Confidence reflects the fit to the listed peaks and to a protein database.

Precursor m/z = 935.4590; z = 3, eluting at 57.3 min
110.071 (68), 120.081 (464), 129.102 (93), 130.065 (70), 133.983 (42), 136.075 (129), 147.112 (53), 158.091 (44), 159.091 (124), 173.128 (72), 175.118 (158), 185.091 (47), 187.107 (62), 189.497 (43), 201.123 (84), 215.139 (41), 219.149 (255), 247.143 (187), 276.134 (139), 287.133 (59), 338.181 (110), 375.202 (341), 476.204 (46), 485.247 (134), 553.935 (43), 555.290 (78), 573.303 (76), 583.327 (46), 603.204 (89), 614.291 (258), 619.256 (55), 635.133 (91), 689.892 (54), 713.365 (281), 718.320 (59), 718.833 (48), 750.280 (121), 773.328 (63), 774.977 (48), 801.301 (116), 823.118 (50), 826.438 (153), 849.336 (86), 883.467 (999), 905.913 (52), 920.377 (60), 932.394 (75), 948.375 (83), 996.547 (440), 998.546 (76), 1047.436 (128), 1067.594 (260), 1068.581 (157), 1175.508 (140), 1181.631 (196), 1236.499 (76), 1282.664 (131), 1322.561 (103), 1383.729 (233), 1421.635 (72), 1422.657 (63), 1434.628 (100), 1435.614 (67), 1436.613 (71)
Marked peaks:
| m/z | ion |
|---|---|
| 175.12 | y1 +R |
| 338.18 | y2 +Y |
| 485.25 | y3 +F |
| 614.29 | y4 +E |
| 713.37 | y5 +V |
| 826.44 | y6 +L |
| 883.47 | y7 +G |
| 996.55 | y8 +L |
| 1067.59 | y9 +A |
| 1181.63 | y10 +N |
| 1282.66 | y11 +T |
| 1383.73 | y12 +T |
| 247.14 | b2 +VF |
| 375.20 | b3 +Q |
| 573.30 | b5 +PT |
| 1175.51 | b10 |
| 1322.56 | b11 +F |
| 1421.64 | b12 +V |
| 158.09 | y1-17 |
| 555.29 | b5-18 |
| 219.15 | a2 |
| 173.13 | int VT-28 |
| 201.12 | int VT |
| 276.13 | int FQ |
| 287.13 | int TNA |
| 603.20 | int PC(cam)SEE |
| 120.08 | imm. F |
| 136.08 | imm. Y |
Leading candidate: VFQPTPC(cam)SEEFVTTNALGLVEFYR (very high)
Modifications: carbamidomethylation on C7
Precursor error: +0.9 ppm
Intensity explained: 69%
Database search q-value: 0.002
Order taken from the database: V1-F2, P4-T5, P6-E10

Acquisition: Enzyme used for proteolysis: trypsin. Frag. method: HCD.